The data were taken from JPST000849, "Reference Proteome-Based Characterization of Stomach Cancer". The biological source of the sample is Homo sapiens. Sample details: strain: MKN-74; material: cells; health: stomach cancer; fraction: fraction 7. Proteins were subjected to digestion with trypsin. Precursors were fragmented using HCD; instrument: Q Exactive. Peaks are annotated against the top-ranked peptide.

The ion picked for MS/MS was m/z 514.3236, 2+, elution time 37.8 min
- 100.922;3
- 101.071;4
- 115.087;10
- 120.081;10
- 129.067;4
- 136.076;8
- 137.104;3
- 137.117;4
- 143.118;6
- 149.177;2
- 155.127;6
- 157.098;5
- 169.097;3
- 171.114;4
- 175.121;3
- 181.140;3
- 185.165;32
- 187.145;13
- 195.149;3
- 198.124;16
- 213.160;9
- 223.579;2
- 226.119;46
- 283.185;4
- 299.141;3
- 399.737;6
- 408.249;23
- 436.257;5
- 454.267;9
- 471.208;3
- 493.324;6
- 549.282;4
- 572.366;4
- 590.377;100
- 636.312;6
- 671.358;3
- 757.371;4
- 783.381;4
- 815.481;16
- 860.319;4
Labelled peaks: 155.127 [y1 +K[Label:13C(6)15N(2)]]; 283.185 [y2 +Q]; 493.324 [y4 +PL]; 590.377 [y5 +P]; 815.481 [y7 +PQ]; 408.249 [y7++]; 213.160 [b2 +IV]; 137.117 [y1-H2O]; 399.737 [y7-NH3++]; 195.149 [b2-H2O]; 185.165 [a2]; 198.124 [internal-PQ-CO]; 226.119 [internal-PQ]; 436.257 [internal-QPPL]; 101.071 [immonium Q]
What it could be:
* IVPQPPLQK[Label:13C(6)15N(2)] (99%)
Mods: a heavy SILAC label on K9; Share of listed intensity explained: 70%; Cleavages seen: 5 of 8; Protein's organism: Homo sapiens; Neutral mass: 1026.633 Da; Residues whose order the peaks leave open: I1-V2, P3-Q4, P6-L7